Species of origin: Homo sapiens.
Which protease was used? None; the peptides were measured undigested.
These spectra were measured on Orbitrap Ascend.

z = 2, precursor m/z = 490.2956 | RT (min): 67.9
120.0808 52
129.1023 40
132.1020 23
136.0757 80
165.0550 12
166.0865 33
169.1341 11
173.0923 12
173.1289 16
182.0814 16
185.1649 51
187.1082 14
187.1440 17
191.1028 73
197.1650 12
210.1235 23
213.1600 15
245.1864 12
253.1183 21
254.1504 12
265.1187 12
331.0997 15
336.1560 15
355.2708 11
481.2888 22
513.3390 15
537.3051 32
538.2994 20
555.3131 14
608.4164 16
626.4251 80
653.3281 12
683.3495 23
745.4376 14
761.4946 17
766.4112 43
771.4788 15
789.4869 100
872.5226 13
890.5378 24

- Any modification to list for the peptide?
  No modification to report.

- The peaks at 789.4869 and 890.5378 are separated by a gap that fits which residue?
  The step is 101.0509; threonine (T) has residue mass 101.0477 and matches it.

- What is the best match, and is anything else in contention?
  {"KLLGTIYTA": "very high"}

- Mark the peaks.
  immonium Y = 136.0757; y2-H2O = 173.0923; y2 = 191.1028; int(YT) = 265.1187; y3-H2O = 336.1560; b3 = 355.2708; parent-H2O^2+ = 481.2888; b5 = 513.3390; b6-H2O = 608.4164; b6 = 626.4251; a7 = 761.4946; b7-H2O = 771.4788; b7 = 789.4869; b8-H2O = 872.5226; b8 = 890.5378

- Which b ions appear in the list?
  b3, b5, b6, b7 and b8.